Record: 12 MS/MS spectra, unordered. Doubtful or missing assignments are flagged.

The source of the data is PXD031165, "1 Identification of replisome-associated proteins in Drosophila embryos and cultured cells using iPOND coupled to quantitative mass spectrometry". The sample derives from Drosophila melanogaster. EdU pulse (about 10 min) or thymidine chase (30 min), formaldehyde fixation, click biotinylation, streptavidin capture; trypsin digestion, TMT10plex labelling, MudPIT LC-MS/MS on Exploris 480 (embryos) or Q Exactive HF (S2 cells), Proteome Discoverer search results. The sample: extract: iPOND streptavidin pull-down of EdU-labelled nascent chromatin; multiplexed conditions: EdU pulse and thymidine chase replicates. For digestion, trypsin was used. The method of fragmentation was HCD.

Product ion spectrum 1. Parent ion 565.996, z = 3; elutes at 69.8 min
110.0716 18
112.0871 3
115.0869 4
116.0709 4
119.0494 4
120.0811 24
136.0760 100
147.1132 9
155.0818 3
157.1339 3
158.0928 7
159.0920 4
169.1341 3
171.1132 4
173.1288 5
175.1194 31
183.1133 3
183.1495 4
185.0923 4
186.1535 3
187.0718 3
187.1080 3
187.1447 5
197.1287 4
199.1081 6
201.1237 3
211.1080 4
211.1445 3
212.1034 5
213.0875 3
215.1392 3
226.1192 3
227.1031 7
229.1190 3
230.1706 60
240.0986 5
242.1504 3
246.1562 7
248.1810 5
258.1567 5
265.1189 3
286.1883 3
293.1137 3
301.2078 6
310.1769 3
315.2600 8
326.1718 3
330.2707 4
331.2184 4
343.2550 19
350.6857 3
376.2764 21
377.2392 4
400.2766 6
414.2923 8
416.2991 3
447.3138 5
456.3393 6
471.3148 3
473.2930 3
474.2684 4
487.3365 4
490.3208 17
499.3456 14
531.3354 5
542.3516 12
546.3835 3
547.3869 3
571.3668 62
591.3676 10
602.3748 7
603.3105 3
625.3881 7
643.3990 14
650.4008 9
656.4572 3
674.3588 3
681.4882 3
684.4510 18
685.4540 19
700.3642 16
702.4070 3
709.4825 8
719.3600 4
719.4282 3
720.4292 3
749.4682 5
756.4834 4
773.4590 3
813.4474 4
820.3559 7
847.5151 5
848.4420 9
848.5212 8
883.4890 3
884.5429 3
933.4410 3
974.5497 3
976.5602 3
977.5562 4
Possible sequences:
#1 (+229.16)-LIDIYEQTNK(+229.16) selected as M+1 (prob. 0.99)
Chemical formula: C71[13C]8H129N15[15N]2O23
Theoretical neutral mass: 1693.9656 Da
Protein match: Polycomb group protein Pc (Pc, P26017)
Protein positions: 68-77
Assigned peaks: y1 376.2764; y2 490.3208; y3 591.3676; y4 719.4282; b1 343.2550; b2 456.3393; b3 571.3668; b4 684.4510; b5 847.5151; b6 976.5602; y2-NH3 473.2930; y4-NH3 702.4070; a1 315.2600; a4 656.4572; imm(Y) 136.0760; tag ion 230.1706; b4 isotope 685.4540; y4 isotope 720.4292; b5 isotope 848.5212; b6 isotope 977.5562

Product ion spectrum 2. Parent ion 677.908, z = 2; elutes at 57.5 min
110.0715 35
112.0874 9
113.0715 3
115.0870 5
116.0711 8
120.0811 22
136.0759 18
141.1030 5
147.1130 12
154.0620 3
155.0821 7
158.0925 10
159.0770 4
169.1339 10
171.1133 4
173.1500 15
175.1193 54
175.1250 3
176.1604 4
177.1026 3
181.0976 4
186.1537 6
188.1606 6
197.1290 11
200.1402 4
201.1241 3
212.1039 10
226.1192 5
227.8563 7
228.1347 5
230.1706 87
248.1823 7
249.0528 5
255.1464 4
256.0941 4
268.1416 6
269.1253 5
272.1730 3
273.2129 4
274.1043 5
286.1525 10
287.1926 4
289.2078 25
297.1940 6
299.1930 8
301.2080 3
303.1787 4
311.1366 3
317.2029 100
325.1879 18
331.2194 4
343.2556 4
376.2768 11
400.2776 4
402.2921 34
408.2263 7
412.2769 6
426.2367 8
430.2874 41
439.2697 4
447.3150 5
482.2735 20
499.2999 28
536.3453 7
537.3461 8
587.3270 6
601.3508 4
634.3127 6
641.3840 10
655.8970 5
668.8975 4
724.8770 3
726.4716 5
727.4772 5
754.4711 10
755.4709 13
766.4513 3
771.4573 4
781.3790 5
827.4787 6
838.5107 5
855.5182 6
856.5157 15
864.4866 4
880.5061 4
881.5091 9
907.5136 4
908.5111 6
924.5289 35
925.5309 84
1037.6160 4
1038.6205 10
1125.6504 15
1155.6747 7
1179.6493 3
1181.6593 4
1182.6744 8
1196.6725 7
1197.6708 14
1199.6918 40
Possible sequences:
#1 (+229.16)-SIPGGLTPVQR selected as M+1 (prob. 0.99)
Chemical formula: C57[13C]4H105N16[15N]O17
Theoretical neutral mass: 1352.7979 Da
Protein match: DNA primase small subunit (Prim1, Q24317)
Protein positions: 112-122
Assigned peaks: y1 175.1193; y2 303.1787; y4 499.2999; y8 827.4787; y9 924.5289; y10 1037.6160; b1 317.2029; b2 430.2874; b5 641.3840; b6 754.4711; b7 855.5182; y1-NH3 158.0925; y2-NH3 286.1525; y4-NH3 482.2735; b2-H2O 412.2769; a1 289.2078; a2 402.2921; a6 726.4716; precursor-NH3^2+ 668.8975; int(PGG) 212.1039; int(GGL) 228.1347; int(PVQ) 325.1879; int(TPVQ) 426.2367; imm(R-NH3) 112.0874; tag ion 230.1706; a6 isotope 727.4772; b6 isotope 755.4709; b7 isotope 856.5157; y9 isotope 925.5309; y10 isotope 1038.6205

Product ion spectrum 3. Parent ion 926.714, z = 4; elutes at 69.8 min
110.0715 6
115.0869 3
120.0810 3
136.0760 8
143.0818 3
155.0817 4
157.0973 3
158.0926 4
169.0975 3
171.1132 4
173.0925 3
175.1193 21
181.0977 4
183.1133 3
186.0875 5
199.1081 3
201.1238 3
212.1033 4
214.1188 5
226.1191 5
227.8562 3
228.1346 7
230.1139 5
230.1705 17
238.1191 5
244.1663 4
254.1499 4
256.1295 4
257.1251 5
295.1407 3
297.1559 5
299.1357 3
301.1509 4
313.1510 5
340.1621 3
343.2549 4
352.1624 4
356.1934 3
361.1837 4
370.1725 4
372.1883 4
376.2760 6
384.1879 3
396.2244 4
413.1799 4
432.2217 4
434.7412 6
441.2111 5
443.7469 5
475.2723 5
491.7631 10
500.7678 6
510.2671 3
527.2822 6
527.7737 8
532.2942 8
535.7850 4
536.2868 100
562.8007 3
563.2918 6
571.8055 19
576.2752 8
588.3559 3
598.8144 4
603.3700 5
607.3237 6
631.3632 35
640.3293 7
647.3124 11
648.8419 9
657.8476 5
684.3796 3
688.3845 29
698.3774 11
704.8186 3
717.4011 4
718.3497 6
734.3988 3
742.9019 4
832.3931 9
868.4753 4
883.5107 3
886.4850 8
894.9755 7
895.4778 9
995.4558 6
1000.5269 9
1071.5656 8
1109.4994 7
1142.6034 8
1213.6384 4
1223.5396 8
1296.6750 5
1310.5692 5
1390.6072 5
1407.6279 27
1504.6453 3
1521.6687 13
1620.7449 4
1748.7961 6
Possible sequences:
#1 (+229.16)-ASSGVGPTNAAATVAAATGAVGAVNPSNNYNAAGSAADR selected as M+1 (prob. 0.99)
Chemical formula: C150[13C]4H249N48[15N]O57
Theoretical neutral mass: 3701.8196 Da
Protein match: MAP/microtubule affinity-regulating kinase 3 (par-1, A1ZBL9)
Protein positions: 621-659
Assigned peaks: y1 175.1193; y3 361.1837; y3^2+ 181.0977; y4 432.2217; y6 576.2752; y7 647.3124; y8 718.3497; y9 832.3931; y10 995.4558; y11 1109.4994; y12 1223.5396; y13 1310.5692; y14 1407.6279; y15 1521.6687; y16 1620.7449; y18 1748.7961; b3 475.2723; b4 532.2942; b5 631.3632; b6 688.3845; b8 886.4850; b9 1000.5269; b10 1071.5656; b11 1142.6034; b12 1213.6384; y1-NH3 158.0926; y14-NH3 1390.6072; y15-NH3 1504.6453; b8-H2O 868.4753; b13-H2O 1296.6750; a5 603.3700; int(ATG-H2O) 212.1033; int(GVG) 214.1188; int(GAV) 228.1346; int(ATG) 230.1139; int(GPT-H2O) 238.1191; int(VGP) 254.1499; int(GPT) 256.1295; int(NAA) 257.1251; int(PTN-H2O) 295.1407; int(NPS) 299.1357; int(SGVG) 301.1509; int(PTN) 313.1510; int(GPTN) 370.1725; int(PTNA) 384.1879; int(NPSN) 413.1799; imm(Y) 136.0760; tag ion 230.1705

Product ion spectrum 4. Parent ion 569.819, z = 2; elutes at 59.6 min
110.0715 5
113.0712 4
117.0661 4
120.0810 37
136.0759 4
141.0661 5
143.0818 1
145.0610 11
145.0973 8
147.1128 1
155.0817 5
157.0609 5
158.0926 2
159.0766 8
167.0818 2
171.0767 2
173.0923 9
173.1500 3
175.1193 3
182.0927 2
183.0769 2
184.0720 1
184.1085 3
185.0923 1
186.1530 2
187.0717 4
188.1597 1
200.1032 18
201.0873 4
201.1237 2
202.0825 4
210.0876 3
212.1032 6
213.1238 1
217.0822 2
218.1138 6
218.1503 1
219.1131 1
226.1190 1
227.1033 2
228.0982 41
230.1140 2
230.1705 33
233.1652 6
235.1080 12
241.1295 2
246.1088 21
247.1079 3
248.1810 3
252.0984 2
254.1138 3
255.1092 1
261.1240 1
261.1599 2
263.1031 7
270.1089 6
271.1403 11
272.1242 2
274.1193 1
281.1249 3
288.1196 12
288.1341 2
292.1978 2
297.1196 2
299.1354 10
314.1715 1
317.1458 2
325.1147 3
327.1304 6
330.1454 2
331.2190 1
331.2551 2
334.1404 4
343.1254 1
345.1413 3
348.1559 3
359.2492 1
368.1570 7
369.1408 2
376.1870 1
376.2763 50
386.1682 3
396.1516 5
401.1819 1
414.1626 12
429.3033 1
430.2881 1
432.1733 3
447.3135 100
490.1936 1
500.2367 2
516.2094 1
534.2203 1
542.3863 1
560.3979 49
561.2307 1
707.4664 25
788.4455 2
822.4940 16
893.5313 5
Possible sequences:
#1 SGTADFLAK(+229.16) (prob. 0.99)
Chemical formula: C48[13C]4H84N11[15N]O16
Theoretical neutral mass: 1137.6233 Da
Assigned peaks: y1 376.2763; y2 447.3135; y3 560.3979; y4 707.4664; y5 822.4940; y6 893.5313; b2 145.0610; b3 246.1088; b4 317.1458; b5 432.1733; y1-NH3 359.2492; y2-H2O 429.3033; y2-NH3 430.2881; y3-H2O 542.3863; b3-H2O 228.0982; b4-H2O 299.1354; b5-H2O 414.1626; b6-H2O 561.2307; a2 117.0661; a3 218.1138; int(GT-H2O) 141.0661; int(TA-CO) 145.0973; int(TA-H2O) 155.0817; int(GT) 159.0766; int(TA) 173.0923; int(AD) 187.0717; int(GTA-H2O) 212.1032; int(GTA) 230.1140; int(FL-CO) 233.1652; int(DF-CO) 235.1080; int(FL) 261.1599; int(DF) 263.1031; int(TAD-H2O) 270.1089; int(TAD) 288.1196; int(ADF) 334.1404; int(GTAD) 345.1413; int(DFL) 376.1870; imm(F) 120.0810; tag ion 230.1705

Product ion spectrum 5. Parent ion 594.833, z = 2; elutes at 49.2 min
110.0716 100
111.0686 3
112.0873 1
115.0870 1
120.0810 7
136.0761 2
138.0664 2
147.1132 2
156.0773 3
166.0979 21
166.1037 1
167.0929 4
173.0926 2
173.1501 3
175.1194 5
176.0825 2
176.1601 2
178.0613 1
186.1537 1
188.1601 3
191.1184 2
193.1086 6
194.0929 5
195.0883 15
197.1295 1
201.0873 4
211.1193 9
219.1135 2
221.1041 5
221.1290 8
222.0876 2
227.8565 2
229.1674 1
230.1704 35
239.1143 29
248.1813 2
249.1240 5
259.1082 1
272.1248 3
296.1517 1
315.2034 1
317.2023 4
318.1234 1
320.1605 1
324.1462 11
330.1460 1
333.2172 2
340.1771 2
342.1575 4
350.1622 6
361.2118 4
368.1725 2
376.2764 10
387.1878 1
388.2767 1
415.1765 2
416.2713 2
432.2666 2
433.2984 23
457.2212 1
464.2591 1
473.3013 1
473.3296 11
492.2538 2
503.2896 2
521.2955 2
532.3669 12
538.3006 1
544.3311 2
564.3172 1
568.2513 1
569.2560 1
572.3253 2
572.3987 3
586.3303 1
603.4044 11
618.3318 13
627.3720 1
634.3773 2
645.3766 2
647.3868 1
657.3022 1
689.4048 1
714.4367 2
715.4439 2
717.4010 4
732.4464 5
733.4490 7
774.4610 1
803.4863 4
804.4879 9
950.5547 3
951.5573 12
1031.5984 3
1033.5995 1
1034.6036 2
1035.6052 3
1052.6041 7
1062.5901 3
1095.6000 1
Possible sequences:
#1 HTFAEAVGK(+229.16) (prob. 0.99)
Chemical formula: C51[13C]4H86N13[15N]O15
Theoretical neutral mass: 1187.6502 Da
Protein match: Isocitric dehydrogenase subunit beta (Idh3b, Q9VD58)
Protein positions: 298-306
Assigned peaks: y1 376.2764; y2 433.2984; y3 532.3669; y4 603.4044; y5 732.4464; y6 803.4863; y7 950.5547; b2 239.1143; b4 457.2212; b6 657.3022; y2-NH3 416.2713; y5-H2O 714.4367; y8-H2O 1033.5995; b2-H2O 221.1041; b3-H2O 368.1725; b5-H2O 568.2513; a2 211.1193; int(AE-CO) 173.0926; int(FA-CO) 191.1184; int(AE) 201.0873; int(FA) 219.1135; int(TF-CO) 221.1290; int(TF) 249.1240; int(AEA) 272.1248; int(TFA) 320.1605; imm(H) 110.0716; imm(F) 120.0810; tag ion 230.1704

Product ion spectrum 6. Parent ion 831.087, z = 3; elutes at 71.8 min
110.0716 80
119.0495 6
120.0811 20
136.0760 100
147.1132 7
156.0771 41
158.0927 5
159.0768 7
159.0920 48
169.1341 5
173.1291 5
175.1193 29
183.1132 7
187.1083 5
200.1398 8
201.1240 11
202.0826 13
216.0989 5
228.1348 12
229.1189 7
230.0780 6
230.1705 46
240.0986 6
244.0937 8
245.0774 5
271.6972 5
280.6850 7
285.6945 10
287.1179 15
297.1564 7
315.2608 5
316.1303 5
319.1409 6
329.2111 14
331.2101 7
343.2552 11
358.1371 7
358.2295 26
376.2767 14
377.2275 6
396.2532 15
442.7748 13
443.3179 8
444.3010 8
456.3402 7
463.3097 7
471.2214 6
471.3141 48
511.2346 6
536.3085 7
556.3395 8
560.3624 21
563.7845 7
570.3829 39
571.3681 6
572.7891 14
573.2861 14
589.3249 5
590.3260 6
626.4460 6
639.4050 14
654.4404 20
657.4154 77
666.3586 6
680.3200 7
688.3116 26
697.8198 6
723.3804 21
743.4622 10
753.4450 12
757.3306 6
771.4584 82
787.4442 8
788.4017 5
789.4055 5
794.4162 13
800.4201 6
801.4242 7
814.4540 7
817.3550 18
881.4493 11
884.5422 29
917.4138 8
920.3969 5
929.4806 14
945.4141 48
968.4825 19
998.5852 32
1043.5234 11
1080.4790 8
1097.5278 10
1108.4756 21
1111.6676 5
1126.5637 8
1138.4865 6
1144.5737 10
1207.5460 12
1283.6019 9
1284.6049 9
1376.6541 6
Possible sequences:
#1 (+229.16)-QIVSNLNLSATNSYNDQLMH (prob. 0.98)
Chemical formula: C103[13C]4H172N29[15N]O36S
Theoretical neutral mass: 2490.2376 Da
Protein match: Probable methylcrotonoyl-CoA carboxylase beta chain, mitochondrial (Mccc2, Q9V9A7)
Protein positions: 288-307
Assigned peaks: y1 156.0771; y2 287.1179; y6 757.3306; y7 920.3969; b1 358.2295; b2 471.3141; b3 570.3829; b4 657.4154; b5 771.4584; b6 884.5422; b7 998.5852; b8 1111.6676; y4-NH3 511.2346; b4-H2O 639.4050; b5-H2O 753.4450; a2 443.3179; a5 743.4622; int(SA) 159.0768; int(LS-CO) 173.1291; int(LS-H2O) 183.1132; int(VS) 187.1083; int(NL-CO) 200.1398; int(LS) 201.1240; int(SN) 202.0826; int(TN) 216.0989; int(NL) 228.1348; int(ND) 230.0780; int(DQ) 244.0937; int(NDQ) 358.1371; int(NDQL) 471.2214; imm(H) 110.0716; imm(Y) 136.0760; tag ion 230.1705

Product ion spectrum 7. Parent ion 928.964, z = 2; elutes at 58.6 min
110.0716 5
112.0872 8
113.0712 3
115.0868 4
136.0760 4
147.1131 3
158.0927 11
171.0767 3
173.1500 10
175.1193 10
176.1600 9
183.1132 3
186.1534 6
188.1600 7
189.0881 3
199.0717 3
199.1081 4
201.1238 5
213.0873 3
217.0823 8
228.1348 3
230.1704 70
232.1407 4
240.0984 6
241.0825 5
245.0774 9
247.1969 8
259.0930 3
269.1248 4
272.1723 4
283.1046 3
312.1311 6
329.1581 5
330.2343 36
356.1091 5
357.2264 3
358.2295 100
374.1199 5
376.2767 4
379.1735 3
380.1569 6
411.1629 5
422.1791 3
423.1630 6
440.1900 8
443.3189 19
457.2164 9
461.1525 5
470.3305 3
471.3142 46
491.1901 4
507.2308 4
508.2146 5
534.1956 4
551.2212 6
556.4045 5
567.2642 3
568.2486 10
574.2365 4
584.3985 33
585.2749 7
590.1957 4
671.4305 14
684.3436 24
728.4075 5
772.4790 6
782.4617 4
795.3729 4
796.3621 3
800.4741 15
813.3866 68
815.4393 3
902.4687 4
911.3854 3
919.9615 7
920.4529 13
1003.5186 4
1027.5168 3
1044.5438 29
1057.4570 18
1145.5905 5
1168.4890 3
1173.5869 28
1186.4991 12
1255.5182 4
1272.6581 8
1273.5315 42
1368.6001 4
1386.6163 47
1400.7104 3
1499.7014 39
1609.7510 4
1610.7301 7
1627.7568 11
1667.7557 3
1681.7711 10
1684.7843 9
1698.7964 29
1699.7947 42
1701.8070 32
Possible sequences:
#1 (+229.16)-QILSEEDEVQQN(-17.03)GR (prob. 0.75)
Assigned peaks: y1 175.1193; y2 232.1407; y3 329.1581; y4 457.2164; y5 585.2749; y6 684.3436; y7 813.3866; y9 1057.4570; y10 1186.4991; y11 1273.5315; y12 1386.6163; y13 1499.7014; b1 358.2295; b2 471.3142; b3 584.3985; b4 671.4305; b5 800.4741; b7 1044.5438; b8 1173.5869; b9 1272.6581; b10 1400.7104; y1-NH3 158.0927; y3-NH3 312.1311; y4-NH3 440.1900; y5-NH3 568.2486; y7-H2O 795.3729; y7-NH3 796.3621; y8-NH3 911.3854; y10-H2O 1168.4890; y11-H2O 1255.5182; y12-H2O 1368.6001; b5-H2O 782.4617; b7-NH3 1027.5168; a1 330.2343; a2 443.3189; a3 556.4045; a5 772.4790; a8 1145.5905; precursor-H2O^2+ 919.9615; precursor-NH3^2+ 920.4529; int(LS-H2O) 183.1132; int(SE-CO) 189.0881; int(SE-H2O) 199.0717; int(LS) 201.1238; int(SE) 217.0823; int(VQ) 228.1348; int(EE-H2O) 241.0825; int(ED) 245.0774; int(EE) 259.0930; int(QN(-17.03)G) 283.1046; int(EED-H2O) 356.1091; int(EED) 374.1199; int(QQN(-17.03)G) 411.1629; int(SEED) 461.1525; imm(R-NH3) 112.0872; tag ion 230.1704

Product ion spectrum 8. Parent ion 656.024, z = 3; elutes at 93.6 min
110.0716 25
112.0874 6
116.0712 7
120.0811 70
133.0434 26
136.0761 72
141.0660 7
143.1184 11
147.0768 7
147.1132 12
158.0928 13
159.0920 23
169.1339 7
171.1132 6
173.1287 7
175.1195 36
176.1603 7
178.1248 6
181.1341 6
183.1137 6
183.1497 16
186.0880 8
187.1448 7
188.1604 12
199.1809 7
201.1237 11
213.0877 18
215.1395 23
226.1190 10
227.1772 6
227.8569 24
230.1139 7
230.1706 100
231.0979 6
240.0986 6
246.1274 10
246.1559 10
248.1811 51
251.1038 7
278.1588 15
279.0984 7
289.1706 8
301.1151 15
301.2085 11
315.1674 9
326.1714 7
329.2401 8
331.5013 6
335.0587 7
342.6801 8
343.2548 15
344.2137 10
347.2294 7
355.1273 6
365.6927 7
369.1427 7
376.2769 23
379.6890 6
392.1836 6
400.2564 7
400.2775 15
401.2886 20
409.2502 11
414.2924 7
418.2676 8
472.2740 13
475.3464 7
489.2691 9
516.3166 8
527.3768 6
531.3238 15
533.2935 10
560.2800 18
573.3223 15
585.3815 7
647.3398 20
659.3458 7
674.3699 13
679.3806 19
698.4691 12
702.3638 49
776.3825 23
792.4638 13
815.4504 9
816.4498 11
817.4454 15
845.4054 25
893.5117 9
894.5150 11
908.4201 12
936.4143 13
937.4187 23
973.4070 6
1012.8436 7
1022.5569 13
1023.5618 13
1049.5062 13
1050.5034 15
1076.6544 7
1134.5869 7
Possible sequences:
#1 (+229.16)-NQTELQETIYDLLR selected as M+1 (prob. 0.99)
Chemical formula: C83[13C]4H142N21[15N]O29
Theoretical neutral mass: 1964.0418 Da
Protein match: MIP18 family protein galla-1 (galla-1, Q9V968)
Protein positions: 89-102
Assigned peaks: y1 175.1195; y3 401.2886; y4 516.3166; y5 679.3806; y6 792.4638; y7 893.5117; y8 1022.5569; b1 344.2137; b2 472.2740; b3 573.3223; b4 702.3638; b5 815.4504; y1-NH3 158.0928; a4 674.3699; int(IYD) 392.1836; imm(R-NH3) 112.0874; imm(Y) 136.0761; tag ion 230.1706; b5 isotope 816.4498; y7 isotope 894.5150; y8 isotope 1023.5618

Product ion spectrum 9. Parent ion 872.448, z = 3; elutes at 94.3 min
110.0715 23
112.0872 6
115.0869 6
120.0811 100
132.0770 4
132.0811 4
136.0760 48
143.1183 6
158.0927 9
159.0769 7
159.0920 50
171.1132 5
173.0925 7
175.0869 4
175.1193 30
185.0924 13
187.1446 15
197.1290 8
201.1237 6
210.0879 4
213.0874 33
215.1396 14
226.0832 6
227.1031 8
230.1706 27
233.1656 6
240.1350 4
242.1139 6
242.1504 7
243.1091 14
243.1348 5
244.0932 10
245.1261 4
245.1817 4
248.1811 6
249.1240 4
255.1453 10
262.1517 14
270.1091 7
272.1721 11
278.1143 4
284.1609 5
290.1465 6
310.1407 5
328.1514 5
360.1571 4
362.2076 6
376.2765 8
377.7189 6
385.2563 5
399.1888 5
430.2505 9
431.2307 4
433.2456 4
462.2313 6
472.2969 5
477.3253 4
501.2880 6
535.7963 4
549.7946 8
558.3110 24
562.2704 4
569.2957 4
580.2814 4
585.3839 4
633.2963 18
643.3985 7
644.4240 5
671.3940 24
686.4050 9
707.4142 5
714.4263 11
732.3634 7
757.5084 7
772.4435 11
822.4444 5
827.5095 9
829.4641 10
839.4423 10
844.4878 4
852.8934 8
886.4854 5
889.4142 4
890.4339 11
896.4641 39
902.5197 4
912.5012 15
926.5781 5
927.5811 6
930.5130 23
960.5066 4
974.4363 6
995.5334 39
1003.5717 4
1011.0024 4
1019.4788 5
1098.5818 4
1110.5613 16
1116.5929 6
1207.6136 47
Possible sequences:
#1 TLFAM(+15.99)PETAIGLFPDVGGSYFLPR (prob. 0.99)
Chemical formula: C123H183N27O34S
Theoretical neutral mass: 2614.3141 Da
Protein match: 3-hydroxyisobutyryl-CoA hydrolase, mitochondrial (Hibch, Q86BP1)
Protein positions: 168-191
Assigned peaks: y1 175.1193; y2 272.1721; y3 385.2563; y7 839.4423; y8 896.4641; y9 995.5334; y10 1110.5613; y11 1207.6136; b2 215.1396; b3 362.2076; b4 433.2456; b5 580.2814; y1-NH3 158.0927; y2-NH3 255.1453; b2-H2O 197.1290; b5-H2O 562.2704; b8-H2O 889.4142; a2 187.1446; int(AIG) 242.1504; int(PET-H2O) 310.1407; int(PET) 328.1514; int(FPD) 360.1571; int(PETA) 399.1888; int(PETAIG) 569.2957; imm(R-NH3) 112.0872; imm(F) 120.0811; imm(Y) 136.0760

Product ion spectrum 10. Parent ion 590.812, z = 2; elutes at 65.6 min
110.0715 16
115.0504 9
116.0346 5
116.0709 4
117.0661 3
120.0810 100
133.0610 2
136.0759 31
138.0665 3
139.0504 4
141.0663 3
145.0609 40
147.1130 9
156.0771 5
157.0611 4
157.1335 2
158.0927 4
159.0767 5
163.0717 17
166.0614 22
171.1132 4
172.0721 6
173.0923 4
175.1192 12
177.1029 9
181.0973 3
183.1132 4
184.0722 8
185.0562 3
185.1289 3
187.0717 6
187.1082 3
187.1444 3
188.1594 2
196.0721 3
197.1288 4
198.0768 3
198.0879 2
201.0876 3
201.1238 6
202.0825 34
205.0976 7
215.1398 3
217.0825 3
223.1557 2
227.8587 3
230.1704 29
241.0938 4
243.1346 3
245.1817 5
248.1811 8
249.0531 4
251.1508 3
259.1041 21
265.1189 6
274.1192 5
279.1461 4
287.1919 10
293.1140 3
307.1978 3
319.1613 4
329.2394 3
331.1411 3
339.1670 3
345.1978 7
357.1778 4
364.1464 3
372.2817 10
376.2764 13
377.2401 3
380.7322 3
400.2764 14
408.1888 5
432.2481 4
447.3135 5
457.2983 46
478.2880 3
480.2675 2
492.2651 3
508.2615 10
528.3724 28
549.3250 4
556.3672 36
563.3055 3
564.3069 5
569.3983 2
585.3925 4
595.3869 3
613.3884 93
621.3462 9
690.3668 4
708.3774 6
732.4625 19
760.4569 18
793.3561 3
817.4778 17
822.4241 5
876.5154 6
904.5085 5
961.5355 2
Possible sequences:
#1 (+229.16)-GLGVGFGSGGGS (prob. 0.99)
Chemical formula: C48[13C]4H82N13[15N]O17
Theoretical neutral mass: 1179.6087 Da
Protein match: Keratin, type II cytoskeletal 5 (KRT5, P13647)
Protein positions: 560-571
Assigned peaks: y2 163.0717; y5 364.1464; b1 287.1919; b2 400.2764; b3 457.2983; b4 556.3672; b5 613.3884; b6 760.4569; b7 817.4778; b8 904.5085; b9 961.5355; y2-H2O 145.0609; y3-H2O 202.0825; y4-H2O 259.1041; a2 372.2817; a4 528.3724; a5 585.3925; a6 732.4625; a8 876.5154; int(GG) 115.0504; int(LG) 171.1132; int(GGG) 172.0721; int(GF-CO) 177.1029; int(GF) 205.0976; imm(F) 120.0810; tag ion 230.1704

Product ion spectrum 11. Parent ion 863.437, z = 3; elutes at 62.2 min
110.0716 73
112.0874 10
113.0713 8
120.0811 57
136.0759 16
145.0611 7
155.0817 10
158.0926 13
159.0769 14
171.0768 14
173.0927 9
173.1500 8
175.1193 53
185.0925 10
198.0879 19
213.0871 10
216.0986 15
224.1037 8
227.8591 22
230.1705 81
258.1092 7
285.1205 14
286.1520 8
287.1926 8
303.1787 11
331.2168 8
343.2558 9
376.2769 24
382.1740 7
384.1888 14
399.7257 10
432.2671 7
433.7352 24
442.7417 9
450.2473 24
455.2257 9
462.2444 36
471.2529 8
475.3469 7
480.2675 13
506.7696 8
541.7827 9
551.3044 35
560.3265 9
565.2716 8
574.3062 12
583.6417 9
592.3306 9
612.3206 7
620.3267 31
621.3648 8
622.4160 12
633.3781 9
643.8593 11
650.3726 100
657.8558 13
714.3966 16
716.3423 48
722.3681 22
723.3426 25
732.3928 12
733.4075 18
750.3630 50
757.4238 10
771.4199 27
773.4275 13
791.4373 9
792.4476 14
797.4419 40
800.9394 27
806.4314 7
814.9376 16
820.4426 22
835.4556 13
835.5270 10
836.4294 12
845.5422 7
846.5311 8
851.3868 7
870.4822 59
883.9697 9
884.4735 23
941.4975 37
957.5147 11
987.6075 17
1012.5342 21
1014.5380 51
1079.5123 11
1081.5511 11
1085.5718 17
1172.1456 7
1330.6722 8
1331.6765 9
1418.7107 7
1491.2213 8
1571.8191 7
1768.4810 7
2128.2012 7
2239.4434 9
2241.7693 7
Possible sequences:
#1 (+229.16)-YSAVFSGASASGSTAGSPSAQALQR selected as M+1 (prob. 0.99)
Chemical formula: C107[13C]4H176N31[15N]O39
Theoretical neutral mass: 2586.2877 Da
Protein match: non-specific serine/threonine protein kinase (msn, Q9W002)
Protein positions: 825-849
Assigned peaks: y1 175.1193; y2 303.1787; y7 773.4275; y8 870.4822; y9 957.5147; y10 1014.5380; y11 1085.5718; y14 1330.6722; b2 480.2675; b3 551.3044; b4 650.3726; b5 797.4419; b6 884.4735; b7 941.4975; b8 1012.5342; y1-NH3 158.0926; y2-NH3 286.1520; b9-H2O 1081.5511; int(SGA-H2O) 198.0879; int(SGA) 216.0986; int(PSAQ) 384.1888; int(PSAQA) 455.2257; imm(R-NH3) 112.0874; imm(F) 120.0811; imm(Y) 136.0759; tag ion 230.1705; y14 isotope 1331.6765

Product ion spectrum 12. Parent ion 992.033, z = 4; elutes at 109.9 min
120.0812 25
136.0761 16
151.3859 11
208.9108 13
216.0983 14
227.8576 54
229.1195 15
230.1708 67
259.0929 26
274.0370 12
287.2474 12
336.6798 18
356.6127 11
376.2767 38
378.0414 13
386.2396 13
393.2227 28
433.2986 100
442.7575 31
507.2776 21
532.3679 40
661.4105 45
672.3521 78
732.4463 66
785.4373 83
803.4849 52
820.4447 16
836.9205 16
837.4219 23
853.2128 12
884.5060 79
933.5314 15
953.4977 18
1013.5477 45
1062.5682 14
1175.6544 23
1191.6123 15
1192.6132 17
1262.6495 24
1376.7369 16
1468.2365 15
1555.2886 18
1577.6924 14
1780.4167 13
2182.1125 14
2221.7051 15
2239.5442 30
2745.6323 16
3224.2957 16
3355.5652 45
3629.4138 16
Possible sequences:
#1 (+229.16)-AEAGNIVEESDSQLAEDFK(+229.16)LAEEILAAEVGK(+229.16) selected as M+2 (prob. 0.90)
Chemical formula: C165[13C]12H287N38[15N]3O60
Theoretical neutral mass: 3962.0981 Da
Protein match: Su(Var)2-HP2, isoform A (Su(var)2-HP2, A1Z9S6)
Protein positions: 702-732
Assigned peaks: y1 376.2767; y2 433.2986; y3 532.3679; y4 661.4105; y5 732.4463; y6 803.4849; b5 672.3521; b6 785.4373; b7 884.5060; b8 1013.5477; int(SQ) 216.0983; int(VE) 229.1195; int(EE) 259.0929; imm(F) 120.0812; tag ion 230.1708